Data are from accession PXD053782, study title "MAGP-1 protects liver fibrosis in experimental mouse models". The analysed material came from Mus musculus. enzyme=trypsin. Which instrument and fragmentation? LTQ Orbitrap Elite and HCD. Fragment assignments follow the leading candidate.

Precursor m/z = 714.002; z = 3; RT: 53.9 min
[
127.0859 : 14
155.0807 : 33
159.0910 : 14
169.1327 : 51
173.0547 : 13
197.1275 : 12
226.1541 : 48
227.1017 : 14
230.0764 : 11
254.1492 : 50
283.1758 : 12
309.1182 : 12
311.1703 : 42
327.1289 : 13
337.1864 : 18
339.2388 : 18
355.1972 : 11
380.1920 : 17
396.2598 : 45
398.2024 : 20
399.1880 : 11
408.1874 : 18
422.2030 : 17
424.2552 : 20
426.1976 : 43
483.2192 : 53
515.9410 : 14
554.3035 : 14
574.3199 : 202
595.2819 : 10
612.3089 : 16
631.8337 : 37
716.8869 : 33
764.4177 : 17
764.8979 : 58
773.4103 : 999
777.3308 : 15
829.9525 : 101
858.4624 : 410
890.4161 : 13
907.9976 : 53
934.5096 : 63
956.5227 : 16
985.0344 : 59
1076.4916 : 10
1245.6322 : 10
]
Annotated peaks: y6 (777.3308); y7 +L (890.4161); y8 +W (1076.4916); y9++ +I (595.2819); b3-H2O (254.1492); Imm-W (159.0910)
Shortlist:
1. ALSSYGGGSGNIWLDNVNC[+57.0215]R (uncertain, 60%)